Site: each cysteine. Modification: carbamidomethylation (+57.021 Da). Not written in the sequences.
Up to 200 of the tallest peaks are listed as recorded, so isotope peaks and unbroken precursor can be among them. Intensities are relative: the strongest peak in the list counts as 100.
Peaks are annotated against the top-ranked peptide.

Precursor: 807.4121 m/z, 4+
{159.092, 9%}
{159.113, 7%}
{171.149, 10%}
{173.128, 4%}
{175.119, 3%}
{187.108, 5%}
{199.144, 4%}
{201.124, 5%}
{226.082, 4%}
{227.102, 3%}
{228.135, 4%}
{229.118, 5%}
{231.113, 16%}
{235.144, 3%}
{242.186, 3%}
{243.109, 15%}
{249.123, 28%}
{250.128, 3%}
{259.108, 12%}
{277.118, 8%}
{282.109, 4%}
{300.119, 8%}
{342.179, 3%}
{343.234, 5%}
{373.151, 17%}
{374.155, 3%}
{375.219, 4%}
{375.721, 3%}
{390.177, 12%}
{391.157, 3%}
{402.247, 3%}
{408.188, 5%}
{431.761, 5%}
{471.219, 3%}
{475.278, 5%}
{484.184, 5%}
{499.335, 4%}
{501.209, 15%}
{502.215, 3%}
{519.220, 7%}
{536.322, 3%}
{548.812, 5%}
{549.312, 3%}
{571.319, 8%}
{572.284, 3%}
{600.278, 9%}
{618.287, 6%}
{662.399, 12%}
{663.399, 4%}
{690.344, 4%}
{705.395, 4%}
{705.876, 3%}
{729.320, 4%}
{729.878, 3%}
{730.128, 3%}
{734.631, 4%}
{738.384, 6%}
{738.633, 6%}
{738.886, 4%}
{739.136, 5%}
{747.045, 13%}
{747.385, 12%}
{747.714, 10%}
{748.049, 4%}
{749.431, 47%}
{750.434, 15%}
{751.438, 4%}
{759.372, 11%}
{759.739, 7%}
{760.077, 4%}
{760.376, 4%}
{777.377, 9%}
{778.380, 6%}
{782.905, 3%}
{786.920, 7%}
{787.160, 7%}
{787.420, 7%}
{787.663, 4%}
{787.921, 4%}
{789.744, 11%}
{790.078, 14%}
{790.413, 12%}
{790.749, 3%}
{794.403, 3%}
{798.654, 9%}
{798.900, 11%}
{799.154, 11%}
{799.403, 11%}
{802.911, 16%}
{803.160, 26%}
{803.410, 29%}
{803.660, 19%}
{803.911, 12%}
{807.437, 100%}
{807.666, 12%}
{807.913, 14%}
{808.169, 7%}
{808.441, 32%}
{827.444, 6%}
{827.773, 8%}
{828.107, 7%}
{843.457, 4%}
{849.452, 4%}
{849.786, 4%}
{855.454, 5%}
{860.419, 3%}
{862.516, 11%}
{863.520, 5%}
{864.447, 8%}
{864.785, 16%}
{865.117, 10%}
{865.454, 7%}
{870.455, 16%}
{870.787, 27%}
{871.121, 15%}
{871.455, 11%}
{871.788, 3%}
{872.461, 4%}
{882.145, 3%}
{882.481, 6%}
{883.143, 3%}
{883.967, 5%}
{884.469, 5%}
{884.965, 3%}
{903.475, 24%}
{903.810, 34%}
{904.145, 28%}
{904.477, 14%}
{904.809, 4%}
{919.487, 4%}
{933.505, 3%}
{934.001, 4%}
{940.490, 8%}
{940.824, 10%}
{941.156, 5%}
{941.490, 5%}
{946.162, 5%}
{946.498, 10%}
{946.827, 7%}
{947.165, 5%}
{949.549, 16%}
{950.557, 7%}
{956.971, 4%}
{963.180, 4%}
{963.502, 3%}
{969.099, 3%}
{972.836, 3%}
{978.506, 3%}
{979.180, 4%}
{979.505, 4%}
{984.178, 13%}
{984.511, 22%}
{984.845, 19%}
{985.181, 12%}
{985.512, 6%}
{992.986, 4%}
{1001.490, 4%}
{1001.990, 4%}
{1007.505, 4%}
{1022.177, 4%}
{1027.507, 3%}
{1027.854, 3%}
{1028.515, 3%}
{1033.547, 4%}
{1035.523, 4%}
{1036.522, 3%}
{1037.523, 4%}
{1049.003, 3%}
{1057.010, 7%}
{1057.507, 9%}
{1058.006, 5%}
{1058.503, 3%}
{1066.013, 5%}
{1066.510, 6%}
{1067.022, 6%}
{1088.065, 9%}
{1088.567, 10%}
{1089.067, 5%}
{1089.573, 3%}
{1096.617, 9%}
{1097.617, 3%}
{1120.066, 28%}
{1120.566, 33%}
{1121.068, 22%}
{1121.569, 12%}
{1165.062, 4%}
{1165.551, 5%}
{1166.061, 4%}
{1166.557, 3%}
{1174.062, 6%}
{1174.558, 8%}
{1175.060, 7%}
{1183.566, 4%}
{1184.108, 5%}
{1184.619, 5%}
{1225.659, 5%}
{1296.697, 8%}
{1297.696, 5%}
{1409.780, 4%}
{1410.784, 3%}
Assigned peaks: internal SI-CO at 173.128, internal SI at 201.124, internal PE at 227.102, internal QV at 228.135, internal VE at 229.118, internal IK at 242.186, internal NQ at 243.109, a2 at 249.123, a2 isotope at 250.128, b2-H2O at 259.108, b2 at 277.118, internal NQV at 342.179, y3 at 343.234, b3-H2O at 373.151, b3-H2O isotope at 374.155, y6(2+) at 375.219, y6(2+) isotope at 375.721, internal FNQ at 390.177, b3 at 391.157, y7(2+) at 431.761, internal NQVE at 471.219, y8(2+) at 475.278, y4 at 499.335, b4-H2O at 501.209, b4-H2O isotope at 502.215, b4 at 519.220, y9(2+) at 548.812, y9(2+) isotope at 549.312, b5-H2O at 600.278, b5 at 618.287, y5 at 662.399, y5 isotope at 663.399, y12(2+) at 705.395, b6-H2O at 729.320, y25(4+) at 738.384, y25(4+) isotope at 738.633, y25(4+) 2nd isotope at 738.886, y25(4+) 3rd isotope at 739.136, y19(3+) at 747.045, y19(3+) isotope at 747.385, y19(3+) 2nd isotope at 747.714, y19(3+) 3rd isotope at 748.049, y6 at 749.431, y6 isotope at 750.434, y6 2nd isotope at 751.438, b13(2+) at 759.372, y13(2+) at 786.920, y13(2+) isotope at 787.420, y13(2+) 2nd isotope at 787.921, y20(3+) at 789.744, y20(3+) isotope at 790.078, y20(3+) 2nd isotope at 790.413, y20(3+) 3rd isotope at 790.749, precursor-H2O(4+) at 802.911, precursor-NH3(4+) at 803.160, precursor-NH3(4+) isotope at 803.410, precursor-NH3(4+) 2nd isotope at 803.660, precursor-NH3(4+) 3rd isotope at 803.911, y21(3+) at 827.444, y21(3+) isotope at 827.773, y21(3+) 2nd isotope at 828.107, y14(2+) at 855.454, b7 at 860.419, y7 at 862.516, y7 isotope at 863.520, y22(3+) at 870.455, y22(3+) isotope at 870.787, y22(3+) 2nd isotope at 871.121, y22(3+) 3rd isotope at 871.455, y15(2+) at 883.967, y15(2+) isotope at 884.469, y15(2+) 2nd isotope at 884.965, y23(3+) at 903.475, y23(3+) isotope at 903.810, y23(3+) 2nd isotope at 904.145, y23(3+) 3rd isotope at 904.477, y16(2+) at 933.505, y16(2+) isotope at 934.001, y24(3+) at 946.162, y24(3+) isotope at 946.498, y24(3+) 2nd isotope at 946.827, y24(3+) 3rd isotope at 947.165, y8 at 949.549, y8 isotope at 950.557, b16-H2O(2+) at 956.971, y25(3+) at 984.178, y25(3+) isotope at 984.511, y25(3+) 2nd isotope at 984.845, y25(3+) 3rd isotope at 985.181, b17-NH3(2+) at 992.986, b17(2+) at 1001.490, b17(2+) isotope at 1001.990, b26(3+) at 1027.507, b18-H2O(2+) at 1057.010, b18-H2O(2+) isotope at 1057.507, b18-H2O(2+) 2nd isotope at 1058.006, b18-H2O(2+) 3rd isotope at 1058.503, b18(2+) at 1066.013, b18(2+) isotope at 1066.510, y19-CH4SO(2+) at 1088.065, y19-CH4SO(2+) isotope at 1088.567, y19-CH4SO(2+) 2nd isotope at 1089.067, y19-CH4SO(2+) 3rd isotope at 1089.573, y9 at 1096.617, y9 isotope at 1097.617, y19(2+) at 1120.066, y19(2+) isotope at 1120.566, y19(2+) 2nd isotope at 1121.068, y19(2+) 3rd isotope at 1121.569, b20-H2O(2+) at 1174.062, b20-H2O(2+) isotope at 1174.558, b20-H2O(2+) 2nd isotope at 1175.060, y20(2+) at 1184.108, y20(2+) isotope at 1184.619, y10 at 1225.659, y11 at 1296.697, y11 isotope at 1297.696, y12 at 1409.780, y12 isotope at 1410.784
Suggested sequence: EFNQVEIKPEM(ox)VGHYLAEFSISYRPVK (prob. 0.99)
Molecular formula: C148H224N36O43S
Precursor mass error: +0.8 ppm
Intensity explained: 66%
Bond coverage: 22 of 26
Neutral mass: 3225.619 Da
Order taken from the database: E1-F2, P9-M11, P25-V26

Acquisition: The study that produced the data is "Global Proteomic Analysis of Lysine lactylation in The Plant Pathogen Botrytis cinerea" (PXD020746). Experimental condition: organism: Botrytis cinerea; strain: B05.10; material: mycelium; genotype: wild type; medium: YEPD; extract: anti-lactyllysine enriched tryptic peptides. The protease here was trypsin. Which instrument and fragmentation? Q Exactive HF and HCD.